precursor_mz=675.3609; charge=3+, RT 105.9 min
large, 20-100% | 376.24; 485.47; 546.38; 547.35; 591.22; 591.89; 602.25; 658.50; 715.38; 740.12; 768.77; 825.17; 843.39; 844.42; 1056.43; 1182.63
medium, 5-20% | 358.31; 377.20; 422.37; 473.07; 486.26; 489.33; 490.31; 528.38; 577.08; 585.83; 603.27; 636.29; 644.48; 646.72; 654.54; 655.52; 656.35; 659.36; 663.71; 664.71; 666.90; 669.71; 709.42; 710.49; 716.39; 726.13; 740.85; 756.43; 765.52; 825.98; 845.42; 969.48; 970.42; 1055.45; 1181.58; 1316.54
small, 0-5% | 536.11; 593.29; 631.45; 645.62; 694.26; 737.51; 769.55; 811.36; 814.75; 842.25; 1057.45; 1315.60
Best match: [TMT6plex]-ADEGIQPDPYYGLK[TMT6plex]
Probability correct: 0.99
Lower-ranked matches: nothing close
Modified residues: a TMT 6/10/11-plex tag on the N-terminus and a TMT 6/10/11-plex tag on K14
Chemical formula: C87[13C]8H144N18[15N]2O28
Monoisotopic mass: 2023.0668 Da
Explained intensity: 63%
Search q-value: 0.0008
Observed mass: 2023.061 Da
Order not shown by the fragments: A1-E3, P7-D8
Peak identities: 358.31: y1-H2O or b5++, 376.24: y1, 377.20: y1 iso1, 485.47: y6++, 489.33: y2, 490.31: y2 iso1, 546.38: y3, 547.35: y3 iso1, 577.08: b9++, 591.22: y8++, 602.25: b4, 655.52: y9++, 658.50: b10++, 669.71: p-H2O+++, 709.42: y4, 710.49: y4 iso1, 715.38: b5, 716.39: b5 iso1, 740.12: b11++, 740.85: y11++, 768.77: b12++, 825.17: b13++, 843.39: b6, 969.48: y6, 1055.45: b8, 1181.58: y8, 1315.60: b10

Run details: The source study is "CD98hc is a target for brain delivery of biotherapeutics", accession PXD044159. Organism: Homo sapiens. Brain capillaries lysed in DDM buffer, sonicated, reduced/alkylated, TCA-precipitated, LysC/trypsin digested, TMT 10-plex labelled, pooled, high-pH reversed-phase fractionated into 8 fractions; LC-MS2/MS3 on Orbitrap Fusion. Proteins were digested with trypsin. Run on Orbitrap Fusion, fragmented with CID. Fragment masses are of low resolution, good to about 0.5 m/z.